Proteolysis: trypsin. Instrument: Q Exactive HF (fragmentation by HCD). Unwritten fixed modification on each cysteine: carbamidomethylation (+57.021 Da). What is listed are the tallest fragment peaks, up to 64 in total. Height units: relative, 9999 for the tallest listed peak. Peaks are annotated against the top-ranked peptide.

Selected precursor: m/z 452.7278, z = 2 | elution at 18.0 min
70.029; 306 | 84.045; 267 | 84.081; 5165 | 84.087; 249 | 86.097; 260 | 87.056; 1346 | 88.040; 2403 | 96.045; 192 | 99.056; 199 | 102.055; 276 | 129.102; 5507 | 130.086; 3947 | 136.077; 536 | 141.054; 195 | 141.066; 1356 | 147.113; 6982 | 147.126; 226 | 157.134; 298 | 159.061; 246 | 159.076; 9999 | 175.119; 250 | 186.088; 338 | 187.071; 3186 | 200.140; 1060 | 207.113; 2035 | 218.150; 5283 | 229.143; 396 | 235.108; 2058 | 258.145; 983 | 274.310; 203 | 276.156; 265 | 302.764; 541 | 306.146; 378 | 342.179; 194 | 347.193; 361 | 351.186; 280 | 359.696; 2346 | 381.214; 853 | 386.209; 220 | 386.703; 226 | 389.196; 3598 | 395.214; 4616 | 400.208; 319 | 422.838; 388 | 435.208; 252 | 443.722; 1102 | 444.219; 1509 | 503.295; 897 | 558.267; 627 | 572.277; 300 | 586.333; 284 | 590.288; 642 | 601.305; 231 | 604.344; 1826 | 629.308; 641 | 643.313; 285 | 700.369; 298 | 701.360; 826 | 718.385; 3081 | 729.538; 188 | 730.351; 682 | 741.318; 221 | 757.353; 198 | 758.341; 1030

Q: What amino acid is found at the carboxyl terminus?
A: Residue: lysine (K).

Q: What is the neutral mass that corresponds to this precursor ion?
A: It comes to 903.441 Da, via (m/z − 1.00728) × 2.

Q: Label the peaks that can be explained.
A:
immonium E-H2O: 84.045
immonium K-NH3: 84.081
immonium N: 87.056
a1: 88.040
immonium E: 102.055
y1-H2O: 129.102
y1-NH3: 130.086
y1: 147.113
a2: 159.076
internal AN: 186.088
b2: 187.071
y2-H2O: 258.145
y2: 276.156
b6-H2O²⁺: 306.146
y3: 347.193
y6-NH3²⁺: 351.186
y6²⁺: 359.696
y7-H2O²⁺: 386.209
y7-NH3²⁺: 386.703
y7²⁺: 395.214
precursor-H2O²⁺: 443.722
precursor-NH3²⁺: 444.219
y4: 503.295
b5: 558.267
y5-H2O: 586.333
y5: 604.344
y6-H2O: 700.369
y6-NH3: 701.360
y6: 718.385
a7: 730.351
b7-NH3: 741.318
b7: 758.341

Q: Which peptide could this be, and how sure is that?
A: DANTRAEK [confident]

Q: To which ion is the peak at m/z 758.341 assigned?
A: m/z 758.341 represents b7, namely the first 7 residues (DANTRAE), charge 1+.